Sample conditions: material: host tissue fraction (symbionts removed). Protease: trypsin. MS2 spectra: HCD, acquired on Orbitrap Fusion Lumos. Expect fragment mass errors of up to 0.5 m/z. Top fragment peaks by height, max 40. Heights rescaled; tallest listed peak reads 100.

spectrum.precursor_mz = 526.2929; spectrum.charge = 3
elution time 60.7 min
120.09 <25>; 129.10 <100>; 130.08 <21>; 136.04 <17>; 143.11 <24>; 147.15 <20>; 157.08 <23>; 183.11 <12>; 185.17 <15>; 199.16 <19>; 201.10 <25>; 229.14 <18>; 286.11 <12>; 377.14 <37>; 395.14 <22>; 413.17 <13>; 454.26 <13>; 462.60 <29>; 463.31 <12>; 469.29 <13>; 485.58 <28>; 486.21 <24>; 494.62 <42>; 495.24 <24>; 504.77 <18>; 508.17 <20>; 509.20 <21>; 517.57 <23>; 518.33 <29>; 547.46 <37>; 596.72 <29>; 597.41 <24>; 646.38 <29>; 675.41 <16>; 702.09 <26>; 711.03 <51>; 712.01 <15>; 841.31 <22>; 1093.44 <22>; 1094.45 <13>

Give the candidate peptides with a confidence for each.
GVEVVGELKNEYLK
Match confidence: 99%

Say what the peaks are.
y1+ 147.15
y7++ 454.26
y9+ 1093.44
y9++ 547.46
y10++ 596.72
y11++ 646.38
y12++ 711.03
b2+ 157.08
b3+ 286.11
y12-H2O++ 702.09
a2+ or y1-H2O+ 129.10
imm. Y 136.04
y9+ M+1 1094.45